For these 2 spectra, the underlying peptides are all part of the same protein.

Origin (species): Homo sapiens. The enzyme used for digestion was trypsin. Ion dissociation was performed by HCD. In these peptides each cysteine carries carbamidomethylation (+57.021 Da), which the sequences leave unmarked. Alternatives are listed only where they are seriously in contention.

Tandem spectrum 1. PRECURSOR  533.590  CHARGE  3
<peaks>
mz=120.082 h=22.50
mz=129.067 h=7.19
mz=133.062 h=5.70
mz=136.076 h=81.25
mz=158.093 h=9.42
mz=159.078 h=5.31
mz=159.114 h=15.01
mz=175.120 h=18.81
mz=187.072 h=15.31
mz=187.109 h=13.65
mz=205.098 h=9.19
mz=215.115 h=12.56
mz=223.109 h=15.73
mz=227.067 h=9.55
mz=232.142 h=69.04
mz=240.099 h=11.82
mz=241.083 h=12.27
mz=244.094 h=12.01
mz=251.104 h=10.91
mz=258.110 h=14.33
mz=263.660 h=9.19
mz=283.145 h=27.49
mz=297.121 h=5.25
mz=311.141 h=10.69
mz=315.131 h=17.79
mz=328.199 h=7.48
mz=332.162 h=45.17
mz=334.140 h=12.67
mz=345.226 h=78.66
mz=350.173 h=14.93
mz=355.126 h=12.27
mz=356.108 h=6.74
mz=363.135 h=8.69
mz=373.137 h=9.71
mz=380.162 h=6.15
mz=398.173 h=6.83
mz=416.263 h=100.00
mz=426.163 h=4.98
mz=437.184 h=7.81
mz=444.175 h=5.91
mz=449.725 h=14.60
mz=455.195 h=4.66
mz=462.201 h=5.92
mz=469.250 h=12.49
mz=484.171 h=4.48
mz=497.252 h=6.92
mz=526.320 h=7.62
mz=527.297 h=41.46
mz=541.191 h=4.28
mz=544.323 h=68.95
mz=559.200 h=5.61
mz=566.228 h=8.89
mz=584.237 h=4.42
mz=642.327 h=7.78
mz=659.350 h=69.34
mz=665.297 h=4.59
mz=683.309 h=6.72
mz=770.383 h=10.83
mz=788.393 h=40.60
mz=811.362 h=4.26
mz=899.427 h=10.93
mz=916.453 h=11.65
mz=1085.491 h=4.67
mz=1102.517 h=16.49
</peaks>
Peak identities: 120.082 is imm F | 136.076 is imm Y | 158.093 is y1-NH3 | 159.078 is int. GE-CO | 159.114 is a2 | 175.120 is y1 | 187.072 is int. GE | 187.109 is b2 | 205.098 is int. FG | 215.115 is y2-NH3 | 223.109 is int. SY-CO | 232.142 is y2 | 240.099 is int. EQ-H2O | 244.094 is int. DQ | 251.104 is int. SY | 258.110 is int. EQ | 283.145 is int. YF-CO | 297.121 is int. GEQ-H2O | 311.141 is int. YF | 315.131 is int. GEQ | 328.199 is y3-NH3 | 332.162 is b3-H2O | 334.140 is int. FGE | 345.226 is y3 | 350.173 is b3 | 355.126 is int. QED-H2O | 373.137 is int. QED | 380.162 is int. SYF-H2O | 398.173 is int. SYF | 416.263 is y4 | 444.175 is int. GEQE | 449.725 is y8-H2O^2 | 455.195 is int. SYFG | 462.201 is int. FGEQ | 527.297 is y5-NH3 | 544.323 is y5 | 642.327 is y6-NH3 | 659.350 is y6 | 665.297 is b6-H2O | 683.309 is b6 | 770.383 is y7-H2O | 788.393 is y7 | 811.362 is b7 | 899.427 is y8-NH3 | 916.453 is y8 | 1085.491 is y10-NH3 | 1102.517 is y10
ID: VSYFGEQEDQALGR (confidence 99%)

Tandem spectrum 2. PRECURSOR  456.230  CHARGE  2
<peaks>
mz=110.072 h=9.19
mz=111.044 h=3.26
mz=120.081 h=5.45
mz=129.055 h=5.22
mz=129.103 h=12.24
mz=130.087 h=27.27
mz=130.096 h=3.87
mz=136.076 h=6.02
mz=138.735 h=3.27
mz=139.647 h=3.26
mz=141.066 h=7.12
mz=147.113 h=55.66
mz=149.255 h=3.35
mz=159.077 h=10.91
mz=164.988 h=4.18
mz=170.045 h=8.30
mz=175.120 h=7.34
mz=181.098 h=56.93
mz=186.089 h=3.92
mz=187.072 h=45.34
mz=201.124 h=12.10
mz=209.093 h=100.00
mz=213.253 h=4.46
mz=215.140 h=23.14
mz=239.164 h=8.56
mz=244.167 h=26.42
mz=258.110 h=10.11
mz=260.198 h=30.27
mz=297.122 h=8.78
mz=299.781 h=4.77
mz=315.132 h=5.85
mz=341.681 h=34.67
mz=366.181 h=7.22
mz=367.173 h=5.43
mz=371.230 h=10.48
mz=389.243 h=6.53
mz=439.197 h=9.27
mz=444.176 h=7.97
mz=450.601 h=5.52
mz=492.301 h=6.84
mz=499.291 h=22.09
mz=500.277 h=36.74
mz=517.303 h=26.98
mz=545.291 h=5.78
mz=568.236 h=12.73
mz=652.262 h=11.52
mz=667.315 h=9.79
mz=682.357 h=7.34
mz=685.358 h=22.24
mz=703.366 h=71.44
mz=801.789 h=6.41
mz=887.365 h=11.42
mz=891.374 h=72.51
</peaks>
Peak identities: 129.103 is y1-H2O | 130.087 is y1-NH3 | 147.113 is y1 | 159.077 is int. GE-CO | 181.098 is a2 | 187.072 is int. GE | 209.093 is b2 | 258.110 is int. EQ | 260.198 is y2 | 297.122 is int. GEQ-H2O | 315.132 is int. GEQ | 371.230 is y3-H2O | 389.243 is y3 | 444.176 is int. GEQE | 499.291 is y4-H2O | 500.277 is y4-NH3 | 517.303 is y4 | 652.262 is b6 | 685.358 is y6-H2O | 703.366 is y6
ID: [-17.0265]-QPGEQEIK (confidence 99%)

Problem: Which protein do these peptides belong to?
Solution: Protein-arginine deiminase type-1 (PADI1, Q9ULC6).

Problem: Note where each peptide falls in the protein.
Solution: VSYFGEQEDQALGR (94-107), QPGEQEIK (241-248).

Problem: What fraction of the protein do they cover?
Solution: Covered: 22 of 663 residues = 3%.